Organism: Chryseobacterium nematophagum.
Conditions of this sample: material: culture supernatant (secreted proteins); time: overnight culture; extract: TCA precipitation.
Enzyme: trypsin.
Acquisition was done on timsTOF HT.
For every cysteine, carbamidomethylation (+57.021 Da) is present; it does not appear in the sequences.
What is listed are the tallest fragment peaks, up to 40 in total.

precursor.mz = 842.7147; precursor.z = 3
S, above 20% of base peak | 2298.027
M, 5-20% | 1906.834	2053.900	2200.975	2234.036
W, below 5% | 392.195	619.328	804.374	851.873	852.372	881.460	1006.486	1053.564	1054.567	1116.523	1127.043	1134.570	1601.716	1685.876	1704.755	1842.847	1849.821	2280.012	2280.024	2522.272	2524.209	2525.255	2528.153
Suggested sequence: DIPFFGFTDEQM[Oxidation]EEYMKLNR [45%] or DIPFFGFTDEQMEEYM[Oxidation]KLNR [45%]
The fragments leave the site open.
Precursor neutral mass: 2525.122 Da
Fragment annotation (top candidate): 804.374 -> y(19)^3 | 851.873 -> y(13)^2 | 852.372 -> y(13)^2+i | 1601.716 -> y(12) | 1842.847 -> y(15)-64 | 1849.821 -> y(14) | 1906.834 -> y(15) | 2053.900 -> y(16) | 2200.975 -> y(17) | 2234.036 -> y(18)-64 | 2280.012 -> y(18)-18 | 2298.027 -> y(18)